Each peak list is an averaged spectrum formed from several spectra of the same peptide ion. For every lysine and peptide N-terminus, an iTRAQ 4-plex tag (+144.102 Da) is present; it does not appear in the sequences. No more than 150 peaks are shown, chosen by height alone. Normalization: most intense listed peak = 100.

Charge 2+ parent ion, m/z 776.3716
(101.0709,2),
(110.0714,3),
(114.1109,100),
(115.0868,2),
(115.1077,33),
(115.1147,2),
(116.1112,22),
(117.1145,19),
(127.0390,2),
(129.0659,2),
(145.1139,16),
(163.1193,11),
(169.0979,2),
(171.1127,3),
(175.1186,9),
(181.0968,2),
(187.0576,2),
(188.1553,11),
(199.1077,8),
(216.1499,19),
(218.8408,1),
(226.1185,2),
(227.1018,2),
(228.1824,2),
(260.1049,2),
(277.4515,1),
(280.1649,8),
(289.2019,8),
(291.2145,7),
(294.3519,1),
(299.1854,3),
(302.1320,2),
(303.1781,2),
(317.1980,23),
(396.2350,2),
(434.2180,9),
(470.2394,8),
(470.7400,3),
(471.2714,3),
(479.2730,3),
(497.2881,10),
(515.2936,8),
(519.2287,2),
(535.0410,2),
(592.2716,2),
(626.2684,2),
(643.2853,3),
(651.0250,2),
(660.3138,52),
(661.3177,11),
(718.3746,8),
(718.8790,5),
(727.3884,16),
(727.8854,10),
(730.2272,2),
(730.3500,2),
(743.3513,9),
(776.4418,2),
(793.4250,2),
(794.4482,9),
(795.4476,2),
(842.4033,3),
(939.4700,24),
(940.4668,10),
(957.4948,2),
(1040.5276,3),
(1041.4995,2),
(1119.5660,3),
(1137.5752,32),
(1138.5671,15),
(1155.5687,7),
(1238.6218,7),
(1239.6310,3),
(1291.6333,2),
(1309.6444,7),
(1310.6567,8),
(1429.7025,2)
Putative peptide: ATPTPVT[+79.9663]PEMQR
Confidence: secure
Modified residues: phosphorylation on T7 | Chemical formula: C60[13C]3H107N17[15N]O23PS | Calculated mass: 1550.7286 Da | Explained intensity: 79% | Bonds covered: 7 of 11 | Stretches of unproven order: P3-T4, P5-T7, P8-E9
Fragment matches: 101.07 = imm(Q); 114.11 = tag reporter; 115.11 = tag reporter; 115.11 = tag reporter; 116.11 = tag reporter; 117.11 = tag reporter; 171.11 = internal TP-CO; 175.12 = y1; 181.10 = internal TP-H2O; 188.16 = a1; 199.11 = internal TP; 216.15 = b1; 227.10 = internal PE; 260.10 = internal MQ; 289.20 = a2; 299.19 = b2-H2O; 303.18 = y2; 317.20 = b2; 396.24 = b3-H2O; 434.22 = y3; 470.24 = y8-H3PO4^2; 470.74 = y8-H3PO4^2 M+1; 497.29 = b4-H2O; 515.29 = b4; 519.23 = y8^2; 643.29 = y5-NH3; 660.31 = y5; 661.32 = y5 M+1; 727.39 = prec-H3PO4^2; 727.89 = prec-H3PO4^2 M+1; 743.35 = y6-H3PO4; 794.45 = b7-H3PO4; 795.45 = b7-H3PO4 M+1; 939.47 = y8-H3PO4; 940.47 = y8-H3PO4 M+1; 1040.53 = y9-H3PO4; 1137.58 = y10-H3PO4; 1138.57 = y10-H3PO4 M+1; 1238.62 = y11-H3PO4; 1239.63 = y11-H3PO4 M+1

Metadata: The sample is from Mus musculus. Fragmentation: HCD.